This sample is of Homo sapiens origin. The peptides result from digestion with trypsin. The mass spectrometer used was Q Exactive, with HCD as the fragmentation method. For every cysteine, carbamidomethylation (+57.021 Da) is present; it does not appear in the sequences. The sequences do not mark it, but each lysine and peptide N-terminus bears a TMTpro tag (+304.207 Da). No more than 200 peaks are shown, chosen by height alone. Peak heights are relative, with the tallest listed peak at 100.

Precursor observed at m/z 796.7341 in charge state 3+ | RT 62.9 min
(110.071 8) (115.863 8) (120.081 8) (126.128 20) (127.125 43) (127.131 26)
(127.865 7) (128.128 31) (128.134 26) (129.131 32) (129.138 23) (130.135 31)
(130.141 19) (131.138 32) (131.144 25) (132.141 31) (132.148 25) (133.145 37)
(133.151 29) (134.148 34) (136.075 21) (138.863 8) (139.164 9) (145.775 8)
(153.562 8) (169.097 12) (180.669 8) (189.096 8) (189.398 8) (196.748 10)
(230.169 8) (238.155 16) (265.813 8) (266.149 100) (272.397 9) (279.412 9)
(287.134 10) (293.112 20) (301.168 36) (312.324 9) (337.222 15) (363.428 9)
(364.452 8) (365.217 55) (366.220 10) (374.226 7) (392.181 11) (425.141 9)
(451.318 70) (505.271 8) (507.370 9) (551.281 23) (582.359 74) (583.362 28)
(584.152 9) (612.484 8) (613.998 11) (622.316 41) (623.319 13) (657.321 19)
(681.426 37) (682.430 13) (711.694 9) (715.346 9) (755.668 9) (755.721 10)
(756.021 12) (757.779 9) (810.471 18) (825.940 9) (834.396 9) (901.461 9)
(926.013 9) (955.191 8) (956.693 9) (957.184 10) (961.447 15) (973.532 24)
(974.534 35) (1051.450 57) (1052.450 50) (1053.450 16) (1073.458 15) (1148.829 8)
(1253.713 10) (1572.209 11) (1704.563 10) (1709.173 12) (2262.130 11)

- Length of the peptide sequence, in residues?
  16 residues in total.

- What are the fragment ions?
    451.32 y1 +K
  582.36 y2 +M
  681.43 y3 +V
  810.47 y4 +E
  973.53 y5 +Y
  551.28 b2 +MD
  622.32 b3 +A
  834.40 b5 +PD
  1051.45 b7 +GC
  266.15 internal-PPA
  365.22 internal-PPAV
  392.18 internal-VYE
  657.32 internal-PPAVYE
  136.08 imm Y
  126.13 tag reporter
  127.13 tag reporter
  127.13 tag reporter
  128.13 tag reporter
  128.13 tag reporter
  129.13 tag reporter
  129.14 tag reporter
  130.14 tag reporter
  130.14 tag reporter
  131.14 tag reporter
  131.14 tag reporter
  132.14 tag reporter
  132.15 tag reporter
  133.15 tag reporter
  133.15 tag reporter
  134.15 tag reporter
  366.22 internal-PPAV M+1
  583.36 y2 M+1
  623.32 b3 M+1
  682.43 y3 M+1
  1052.45 b7 M+1
  1053.45 b7 M+2

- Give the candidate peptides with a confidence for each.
  MDAPDGCPPAVYEVMK
Probability: 0.99
Also possible: none

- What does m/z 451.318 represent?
  For m/z 451.318, the assignment is y1: the last residue (K), charge 1+.

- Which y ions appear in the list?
  y1, y2, y3, y4 and y5.

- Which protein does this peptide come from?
  Tyrosine-protein kinase CSK (CSK, P41240), residues 405 to 420.